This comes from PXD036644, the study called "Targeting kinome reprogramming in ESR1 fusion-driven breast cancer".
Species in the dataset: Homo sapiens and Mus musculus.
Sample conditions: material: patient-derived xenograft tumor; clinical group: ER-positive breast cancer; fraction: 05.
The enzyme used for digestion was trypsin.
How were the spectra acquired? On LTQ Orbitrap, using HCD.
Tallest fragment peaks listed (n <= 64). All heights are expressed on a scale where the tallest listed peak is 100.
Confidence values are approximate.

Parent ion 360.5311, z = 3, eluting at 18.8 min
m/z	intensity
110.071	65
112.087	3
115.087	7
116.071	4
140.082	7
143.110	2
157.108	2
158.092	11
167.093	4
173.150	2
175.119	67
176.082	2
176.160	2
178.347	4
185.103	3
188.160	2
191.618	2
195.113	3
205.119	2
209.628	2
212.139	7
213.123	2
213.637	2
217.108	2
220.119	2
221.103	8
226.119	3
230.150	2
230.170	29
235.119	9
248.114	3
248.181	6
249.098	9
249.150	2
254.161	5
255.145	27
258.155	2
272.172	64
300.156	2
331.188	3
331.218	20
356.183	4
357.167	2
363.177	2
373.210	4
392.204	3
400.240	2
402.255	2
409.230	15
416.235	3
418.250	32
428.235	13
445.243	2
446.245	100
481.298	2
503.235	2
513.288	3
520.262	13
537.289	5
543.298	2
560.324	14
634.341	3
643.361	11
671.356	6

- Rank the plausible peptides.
  [+229.1629]-ESPQHPR (99%)

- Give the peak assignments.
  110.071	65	imm(H)
112.087	3	imm(R-NH3)
115.087	7	?
116.071	4	?
140.082	7	?
143.110	2	?
157.108	2	y(1)-H2O
158.092	11	y(1)-NH3
167.093	4	?
173.150	2	?
175.119	67	y(1)
176.082	2	?
176.160	2	?
178.347	4	?
185.103	3	?
188.160	2	?
191.618	2	?
195.113	3	?
205.119	2	y(3)++
209.628	2	?
212.139	7	?
213.123	2	?
213.637	2	?
217.108	2	?
220.119	2	?
221.103	8	?
226.119	3	internal PQ
230.150	2	?
230.170	29	tag ion
235.119	9	internal HP
248.114	3	?
248.181	6	?
249.098	9	?
249.150	2	?
254.161	5	y(2)-H2O
255.145	27	y(2)-NH3
258.155	2	?
272.172	64	y(2)
300.156	2	?
331.188	3	?
331.218	20	a(1)
356.183	4	?
357.167	2	?
363.177	2	internal PQH
373.210	4	?
392.204	3	y(3)-NH3
400.240	2	?
402.255	2	?
409.230	15	y(3)
416.235	3	?
418.250	32	a(2)
428.235	13	b(2)-H2O
445.243	2	?
446.245	100	b(2)
481.298	2	?
503.235	2	?
513.288	3	?
520.262	13	y(4)-NH3
537.289	5	y(4)
543.298	2	b(3)
560.324	14	?
634.341	3	y(5)
643.361	11	a(4)
671.356	6	b(4)

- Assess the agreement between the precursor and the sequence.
  The theoretical m/z is 360.5314, which gives an error of -0.7 ppm.

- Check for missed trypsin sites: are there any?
  Zero.